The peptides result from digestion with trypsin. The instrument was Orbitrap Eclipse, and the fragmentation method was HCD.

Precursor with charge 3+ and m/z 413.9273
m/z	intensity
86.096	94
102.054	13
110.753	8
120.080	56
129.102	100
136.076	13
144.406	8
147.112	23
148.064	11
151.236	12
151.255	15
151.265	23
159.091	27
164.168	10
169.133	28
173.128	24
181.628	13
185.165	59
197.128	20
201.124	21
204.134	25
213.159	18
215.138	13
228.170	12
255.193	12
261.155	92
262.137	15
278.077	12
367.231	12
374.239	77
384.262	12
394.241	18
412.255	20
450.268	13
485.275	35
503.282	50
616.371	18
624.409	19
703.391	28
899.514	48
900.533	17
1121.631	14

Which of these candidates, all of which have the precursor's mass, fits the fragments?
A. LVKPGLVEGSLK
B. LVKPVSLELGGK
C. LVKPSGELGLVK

Candidate B: LVKPVSLELGGK. Matched b and y ion counts: 4 for A, 11 for B and 4 for C.

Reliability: 0.99
Assigned peaks:
- Imm-L/I, 86.096
- Imm-E, 102.054
- y1-H2O, 129.102
- y1, 147.112
- internal-PV-CO, 169.133
- internal-SL-CO, 173.128
- a2, 185.165
- internal-PV, 197.128
- internal-SL, 201.124
- y2, 204.134
- b2, 213.159
- internal-VK, 228.170
- y3, 261.155
- y4, 374.239
- internal-KPVS, 412.255
- y9(2+), 450.268
- y5-H2O, 485.275
- y5, 503.282
- y6, 616.371
- b6, 624.409
- y7, 703.391
- y9, 899.514